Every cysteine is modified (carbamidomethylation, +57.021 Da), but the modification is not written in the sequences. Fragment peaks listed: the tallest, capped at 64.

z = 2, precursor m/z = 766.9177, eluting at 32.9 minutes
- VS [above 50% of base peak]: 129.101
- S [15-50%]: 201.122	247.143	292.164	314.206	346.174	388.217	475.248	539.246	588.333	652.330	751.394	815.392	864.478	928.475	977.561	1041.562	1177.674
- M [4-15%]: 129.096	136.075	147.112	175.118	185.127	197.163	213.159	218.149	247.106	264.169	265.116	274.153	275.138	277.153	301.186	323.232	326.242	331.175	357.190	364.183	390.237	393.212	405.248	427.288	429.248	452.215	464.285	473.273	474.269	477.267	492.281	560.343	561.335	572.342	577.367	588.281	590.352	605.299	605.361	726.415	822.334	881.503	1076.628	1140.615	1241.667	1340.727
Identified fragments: 147.11 (y1 +K); 218.15 (y2 +A); 452.22 (y4 +SM[Oxidation]); 539.25 (y5 +S); 652.33 (y6 +L); 815.39 (y7 +Y); 928.48 (y8 +L); 1041.56 (y9 +L); 1140.62 (y10 +V); 1241.67 (y11 +T); 292.16 (b2 +KY); 393.21 (b3 +T); 492.28 (b4 +V); 605.36 (b5 +L); 881.50 (b7 +LY); 129.10 (y1-H2O); 201.12 (y2-NH3); 301.19 (y3-CH4SO); 388.22 (y4-CH4SO); 751.39 (y7-CH4SO); 1076.63 (y10-CH4SO); 1177.67 (y11-CH4SO); 274.15 (b2-H2O); 275.14 (b2-NH3); 474.27 (b4-H2O); 475.25 (b4-NH3); 588.33 (b5-NH3); 864.48 (b7-NH3); 977.56 (b8-NH3); 264.17 (a2); 464.29 (a4); 577.37 (a5); 213.16 (internal VL); 247.11 (internal YT-H2O); 265.12 (internal YT); 277.15 (internal LY); 314.21 (internal TVL); 326.24 (internal VLL); 346.17 (internal YTV-H2O); 364.18 (internal YTV); 390.24 (internal LLY); 427.29 (internal TVLL); 477.27 (internal YTVL); 136.08 (Y immonium)
Rank 1: KYTVLLYLSSM[Oxidation]AK
Chance of being right: 0.99
Close rivals: none in contention
Mods: oxidation on M11 | Monoisotopic mass: 1531.8320 Da | Mass error: -7.3 ppm | Matched intensity: 83% | Bonds covered: 10 of 12 | From protein: Peptidase family M61 domain protein (Fjoh_2360, A5FHC7) | Protein positions: 263-275 | Taxon: Flavobacterium johnsoniae | Residues the ladder does not order: K1-Y2, S10-M11

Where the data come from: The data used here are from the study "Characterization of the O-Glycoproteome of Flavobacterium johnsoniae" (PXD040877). The sample comes from Flavobacterium johnsoniae UW101. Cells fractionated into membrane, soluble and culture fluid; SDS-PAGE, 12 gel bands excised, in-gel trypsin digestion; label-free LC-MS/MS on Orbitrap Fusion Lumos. Conditions of this sample: strain: UW101; material: soluble fraction; extract: SDS-PAGE gel bands, trypsin digest. Digestion of the proteins employed trypsin. Mass spectrometer used: Orbitrap Fusion Lumos.